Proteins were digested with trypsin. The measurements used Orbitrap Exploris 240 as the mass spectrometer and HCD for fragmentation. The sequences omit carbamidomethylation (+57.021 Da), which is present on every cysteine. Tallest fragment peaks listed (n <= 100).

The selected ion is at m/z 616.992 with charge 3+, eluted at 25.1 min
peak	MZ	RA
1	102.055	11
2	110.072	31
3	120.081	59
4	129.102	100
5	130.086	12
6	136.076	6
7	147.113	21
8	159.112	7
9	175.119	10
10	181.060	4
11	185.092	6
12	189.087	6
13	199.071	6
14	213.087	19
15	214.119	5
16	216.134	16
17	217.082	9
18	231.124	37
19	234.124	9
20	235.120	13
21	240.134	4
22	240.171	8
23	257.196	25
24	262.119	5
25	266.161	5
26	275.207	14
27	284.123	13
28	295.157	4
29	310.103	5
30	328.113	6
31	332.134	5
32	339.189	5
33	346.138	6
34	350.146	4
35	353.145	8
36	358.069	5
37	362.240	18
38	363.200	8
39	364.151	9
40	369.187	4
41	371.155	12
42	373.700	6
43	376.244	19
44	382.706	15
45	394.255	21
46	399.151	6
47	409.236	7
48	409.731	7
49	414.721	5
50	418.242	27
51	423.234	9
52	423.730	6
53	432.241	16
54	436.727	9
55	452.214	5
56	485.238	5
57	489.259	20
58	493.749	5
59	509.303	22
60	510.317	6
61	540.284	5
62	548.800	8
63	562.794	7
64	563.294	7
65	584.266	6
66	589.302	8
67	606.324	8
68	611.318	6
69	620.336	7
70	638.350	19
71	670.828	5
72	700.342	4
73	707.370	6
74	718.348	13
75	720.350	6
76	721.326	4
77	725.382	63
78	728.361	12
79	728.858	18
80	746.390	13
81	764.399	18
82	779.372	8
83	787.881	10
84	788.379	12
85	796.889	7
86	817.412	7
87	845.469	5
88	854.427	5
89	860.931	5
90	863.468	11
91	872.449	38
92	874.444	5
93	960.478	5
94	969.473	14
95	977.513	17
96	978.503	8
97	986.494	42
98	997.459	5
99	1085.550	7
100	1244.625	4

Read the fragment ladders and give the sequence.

The precursor, m/z 616.992 with charge state 3+, has neutral mass 1847.954 Da.

From the C-terminus, the y series, with water plus one proton (19.018) as its origin:
y1 147.113: +128.095 = K
y2 275.207: +128.094 = K
y3 362.240: +87.033 = S
y4 509.303: +147.063 = F
y5 638.350: +129.047 = E
y6 725.382: +87.032 = S
y7 872.449: +147.067 = F
y8 986.494: +114.045 = N
y9 1085.550: +99.056 = V
What is left from the last y ion to MH+: 763.41 = a stretch that the mass alone does not identify

b ions read from the N-terminal end; the starting point is a proton (1.007):
b2 257.196: +256.189 = possibly K + K
b3 394.255: +137.059 = H
b5 606.324: +212.069 = a gap that could be D + P
b7 764.399: +158.075 = a gap that could be A + S, or G + T
b8 863.468: +99.069 = V
b9 977.513: +114.045 = N

Partial sequence: {256.189}H{212.069}{158.075}VNFSEFSKK.

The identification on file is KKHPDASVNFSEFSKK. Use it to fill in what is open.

The gap of 256.189 is KK, calculated 256.190.
The gap of 212.069 is PD, calculated 212.080.
The gap of 158.075 is AS, calculated 158.069.
Peptide mass: 1847.953 Da (calculated).

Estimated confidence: 99%
Matched peaks:
129.10: b2++
725.38: y6
120.08: imm(F)
986.49: y8
872.45: y7
110.07: imm(H)
257.20: b2
509.30: y4
147.11: y1
394.26: b3
489.26: b9++
376.24: b3-H2O
638.35: y5
213.09: int(PD)
764.40: b7
362.24: y3
728.86: y13++ 13C
977.51: b9
216.13: int(SK)
432.24: b8++
382.71: b7++
275.21: y2
969.47: y8-NH3
746.39: b7-H2O
284.12: int(PDA)
235.12: int(HP)
130.09: y1-NH3
728.36: y13++
788.38: y14-NH3++
371.16: int(PDAS)
863.47: b8
102.06: imm(E)
787.88: b14++
423.23: b8-H2O++
217.08: int(SE)
234.12: int(NF-CO)
436.73: y7++
364.15: int(FSE)
779.37: b14-NH3++
363.20: y6++
606.32: b5
240.17: b2-NH3
589.30: b5-NH3
563.29: b10++ 13C
620.34: y5-H2O
1085.55: y9
562.79: b10++
796.89: y14++
423.73: b8-NH3++
373.70: b7-H2O++
189.09: int(SE-CO)
611.32: parent-NH3+++
707.37: y6-H2O
346.14: int(FSE-H2O)
185.09: int(PD-CO)
584.27: int(PDASVN)
199.07: int(SE-H2O)
854.43: y7-H2O
262.12: int(NF)
485.24: y8-NH3++
493.75: y8++
214.12: int(VN)
266.16: int(KH)
960.48: b9-NH3
845.47: b8-H2O
339.19: b6++
860.93: y15++
670.83: b12++
350.15: int(HPD)
295.16: b5-NH3++